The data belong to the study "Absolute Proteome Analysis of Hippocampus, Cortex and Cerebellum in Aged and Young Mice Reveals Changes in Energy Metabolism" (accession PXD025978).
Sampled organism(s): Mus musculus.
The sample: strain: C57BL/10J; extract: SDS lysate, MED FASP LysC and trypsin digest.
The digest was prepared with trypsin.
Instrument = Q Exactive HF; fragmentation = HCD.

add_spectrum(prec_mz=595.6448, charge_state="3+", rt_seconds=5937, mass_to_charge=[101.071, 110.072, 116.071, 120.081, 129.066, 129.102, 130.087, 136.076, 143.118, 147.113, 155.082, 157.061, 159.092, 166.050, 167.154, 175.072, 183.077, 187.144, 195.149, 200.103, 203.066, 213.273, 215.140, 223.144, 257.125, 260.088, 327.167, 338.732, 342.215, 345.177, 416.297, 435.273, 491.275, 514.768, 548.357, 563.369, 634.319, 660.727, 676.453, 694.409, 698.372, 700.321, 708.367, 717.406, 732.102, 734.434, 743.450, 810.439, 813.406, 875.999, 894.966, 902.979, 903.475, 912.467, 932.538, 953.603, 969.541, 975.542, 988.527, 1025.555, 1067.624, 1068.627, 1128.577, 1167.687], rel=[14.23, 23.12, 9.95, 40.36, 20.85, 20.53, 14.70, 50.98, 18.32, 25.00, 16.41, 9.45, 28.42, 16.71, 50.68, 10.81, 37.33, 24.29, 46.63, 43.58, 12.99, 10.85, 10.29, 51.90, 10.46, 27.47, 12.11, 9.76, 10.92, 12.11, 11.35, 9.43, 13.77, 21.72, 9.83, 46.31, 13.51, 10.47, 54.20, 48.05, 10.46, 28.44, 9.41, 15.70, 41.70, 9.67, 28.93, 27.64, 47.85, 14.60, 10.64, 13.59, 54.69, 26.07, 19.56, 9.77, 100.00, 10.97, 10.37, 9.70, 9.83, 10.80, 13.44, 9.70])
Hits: {"AGAGLSSLCLVLSTRPHC": "almost certain, 99%"}
Modified residues: none | Formula: C75H129N23O23S2 | Calculated mass: 1783.9073 Da | Precursor mass error: +2.9 ppm | Bonds covered: 9 of 17 | Observed mass: 1783.913 Da
Annotated peaks: 813.41 is y7, 200.10 is b3, 700.32 is y6, 912.47 is y8, 110.07 is imm(H), 129.07 is b2, 101.07 is a2, 1128.58 is y10, 257.13 is b4, 1025.56 is y9, 708.37 is y13++